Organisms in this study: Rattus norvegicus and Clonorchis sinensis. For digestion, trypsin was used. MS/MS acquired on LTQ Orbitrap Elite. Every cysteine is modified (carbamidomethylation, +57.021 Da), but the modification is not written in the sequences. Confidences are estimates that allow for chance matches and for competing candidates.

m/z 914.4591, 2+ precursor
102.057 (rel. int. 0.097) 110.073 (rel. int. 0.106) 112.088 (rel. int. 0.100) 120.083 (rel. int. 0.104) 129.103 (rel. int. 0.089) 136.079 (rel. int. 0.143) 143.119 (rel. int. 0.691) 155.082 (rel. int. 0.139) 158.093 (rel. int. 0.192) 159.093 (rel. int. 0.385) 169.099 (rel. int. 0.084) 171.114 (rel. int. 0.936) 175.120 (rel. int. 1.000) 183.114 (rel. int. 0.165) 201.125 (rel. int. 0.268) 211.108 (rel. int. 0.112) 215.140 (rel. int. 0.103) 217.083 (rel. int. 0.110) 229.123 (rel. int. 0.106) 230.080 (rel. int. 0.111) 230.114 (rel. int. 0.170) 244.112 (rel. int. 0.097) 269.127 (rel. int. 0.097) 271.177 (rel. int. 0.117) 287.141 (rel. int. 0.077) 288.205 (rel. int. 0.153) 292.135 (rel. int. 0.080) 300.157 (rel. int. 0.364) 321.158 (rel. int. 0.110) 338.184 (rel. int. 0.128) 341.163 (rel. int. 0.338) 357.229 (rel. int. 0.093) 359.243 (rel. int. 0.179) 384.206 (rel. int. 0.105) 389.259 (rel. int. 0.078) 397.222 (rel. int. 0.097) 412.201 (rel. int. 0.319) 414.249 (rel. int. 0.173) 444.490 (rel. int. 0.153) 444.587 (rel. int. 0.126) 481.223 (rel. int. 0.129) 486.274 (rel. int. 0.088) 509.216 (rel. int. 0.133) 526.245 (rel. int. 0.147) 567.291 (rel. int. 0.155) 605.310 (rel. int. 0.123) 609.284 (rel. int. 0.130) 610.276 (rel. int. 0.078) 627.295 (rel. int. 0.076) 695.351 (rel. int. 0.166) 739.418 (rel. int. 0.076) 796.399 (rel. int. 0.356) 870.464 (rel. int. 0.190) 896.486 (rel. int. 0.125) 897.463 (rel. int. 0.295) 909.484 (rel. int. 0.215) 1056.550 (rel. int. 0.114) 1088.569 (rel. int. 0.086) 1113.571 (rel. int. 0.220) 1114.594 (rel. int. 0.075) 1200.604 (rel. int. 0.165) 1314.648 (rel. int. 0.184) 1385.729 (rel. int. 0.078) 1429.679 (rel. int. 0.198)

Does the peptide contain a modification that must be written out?
No.

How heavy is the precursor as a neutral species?
M = (m/z − 1.00728) × 2 = 1826.904 Da.

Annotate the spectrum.
ion	m/z
immonium E	102.057
immonium R-NH3	112.088
immonium F	120.083
immonium Y	136.079
a(2)	143.119
y(1)-NH3	158.093
b(2)	171.114
y(1)	175.120
int(IT)	215.140
int(DN)	230.080
int(TQ)	230.114
b(3)	300.157
y(2)-NH3	321.158
y(2)	338.184
y(4)	567.291
y(5)	695.351
y(6)	796.399
y(7)	909.484
y(8)	1056.550
y(9)	1113.571
y(10)	1200.604
y(11)	1314.648
y(12)	1429.679

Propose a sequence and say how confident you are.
{"AVEVDNSGFITQTQYR": "99%"}

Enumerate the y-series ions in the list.
y1, y2, y4, y5, y6, y7, y8, y9, y10, y11 and y12.

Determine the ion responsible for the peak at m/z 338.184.
The m/z 338.184 peak is y(2), meaning the last 2 residues (YR), charge 1+.